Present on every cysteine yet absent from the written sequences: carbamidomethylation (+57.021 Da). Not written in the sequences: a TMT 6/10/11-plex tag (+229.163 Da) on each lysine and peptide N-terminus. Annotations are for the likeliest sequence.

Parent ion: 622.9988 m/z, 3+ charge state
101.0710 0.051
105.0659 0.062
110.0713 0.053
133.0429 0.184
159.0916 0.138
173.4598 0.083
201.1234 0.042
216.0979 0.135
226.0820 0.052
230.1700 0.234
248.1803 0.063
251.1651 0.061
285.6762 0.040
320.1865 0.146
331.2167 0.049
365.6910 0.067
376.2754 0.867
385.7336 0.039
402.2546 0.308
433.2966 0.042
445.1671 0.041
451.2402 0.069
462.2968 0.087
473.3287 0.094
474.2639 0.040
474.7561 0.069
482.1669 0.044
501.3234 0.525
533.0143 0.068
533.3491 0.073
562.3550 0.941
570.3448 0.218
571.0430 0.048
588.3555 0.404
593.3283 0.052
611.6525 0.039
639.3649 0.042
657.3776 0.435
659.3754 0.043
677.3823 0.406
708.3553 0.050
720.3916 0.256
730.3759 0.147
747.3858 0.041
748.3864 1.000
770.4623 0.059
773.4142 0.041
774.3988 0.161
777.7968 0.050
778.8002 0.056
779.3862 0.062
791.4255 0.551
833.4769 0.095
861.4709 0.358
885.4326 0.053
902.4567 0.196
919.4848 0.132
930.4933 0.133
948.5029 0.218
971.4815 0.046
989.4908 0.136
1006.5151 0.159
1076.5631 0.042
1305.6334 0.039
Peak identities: 101.0710: immonium Q; 133.0429: immonium C(cam); 159.0916: immonium W; 201.1234: internal LS; 216.0979: internal SQ; 230.1700: tag ion; 331.2167: b1; 376.2754: y1; 402.2546: b2; 445.1671: internal SQND; 451.2402: y5-18^2; 473.3287: a3; 501.3234: b3; 562.3550: y2; 570.3448: b4-18; 588.3555: b4; 659.3754: y3-18; 677.3823: y3; 720.3916: a5; 730.3759: b5-18; 748.3864: b5; 773.4142: y4-18; 774.3988: y4-17; 791.4255: y4; 833.4769: a6; 861.4709: b6; 902.4567: y5-17; 919.4848: y5; 930.4933: b7-18; 948.5029: b7; 989.4908: y6-17; 1006.5151: y6; 1076.5631: b8; 1305.6334: b10
Top hit: TAVSCLSQNDWK
Confidence in the match: 99%
PTMs: only the fixed ones; Precursor mass error: +1.8 ppm; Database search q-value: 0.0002; Protein: DCN1-like protein 1 (DCUN1D1, Q96GG9); Location: 25-36; Residues the ladder does not order: none

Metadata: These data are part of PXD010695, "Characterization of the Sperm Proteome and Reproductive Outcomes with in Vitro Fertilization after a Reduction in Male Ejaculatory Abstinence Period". In terms of species, the sample is from Homo sapiens. Recorded for this sample: material: sperm from semen; clinical group: normal. Proteins were cut into peptides with trypsin. The fragmentation method was HCD, and the measurements were made on Orbitrap Fusion.